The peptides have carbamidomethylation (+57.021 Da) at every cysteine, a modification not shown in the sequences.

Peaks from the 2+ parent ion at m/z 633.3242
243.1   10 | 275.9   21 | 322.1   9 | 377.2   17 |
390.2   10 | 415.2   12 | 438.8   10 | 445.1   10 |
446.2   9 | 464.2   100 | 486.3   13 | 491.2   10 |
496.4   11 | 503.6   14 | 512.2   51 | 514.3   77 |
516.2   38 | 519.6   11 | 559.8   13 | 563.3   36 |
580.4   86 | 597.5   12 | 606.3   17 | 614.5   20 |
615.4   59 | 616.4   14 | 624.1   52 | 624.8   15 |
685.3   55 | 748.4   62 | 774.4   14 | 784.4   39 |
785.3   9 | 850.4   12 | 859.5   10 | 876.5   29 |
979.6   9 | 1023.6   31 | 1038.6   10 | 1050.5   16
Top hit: ELFQNAVSTEK
Confidence: 99%
Competing matches: none in contention
Molecular formula: C55H88N14O20
Error: +3.1 ppm
Cleavages seen: 6 of 10
Taxon: Bacillus subtilis
Measured neutral mass: 1264.634 Da
Assigned peaks:
243.1   10 b2 | 275.9   21 ? | 322.1   9 ? | 377.2   17 y3 |
390.2   10 b3 | 415.2   12 ? | 438.8   10 y8²⁺ | 445.1   10 ? |
446.2   9 ? | 464.2   100 y4 | 486.3   13 ? | 491.2   10 ? |
496.4   11 ? | 503.6   14 ? | 512.2   51 y9²⁺ | 514.3   77 ? |
516.2   38 ? | 519.6   11 ? | 559.8   13 y10-H2O²⁺ | 563.3   36 y5 |
580.4   86 ? | 597.5   12 ? | 606.3   17 ? | 614.5   20 ? |
615.4   59 ? | 616.4   14 ? | 624.1   52 parent-H2O²⁺ | 624.8   15 ? |
685.3   55 b6-H2O | 748.4   62 y7 | 774.4   14 a7 | 784.4   39 b7-H2O |
785.3   9 b7-H2O isotope | 850.4   12 ? | 859.5   10 ? | 876.5   29 y8 |
979.6   9 ? | 1023.6   31 y9 | 1038.6   10 ? | 1050.5   16 ?

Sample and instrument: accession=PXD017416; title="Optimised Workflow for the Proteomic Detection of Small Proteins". This one is from Bacillus subtilis subsp. subtilis str. 168. Cleavage enzyme: trypsin. The method of fragmentation was CID. Fragment masses are of low resolution, good to about 0.5 m/z.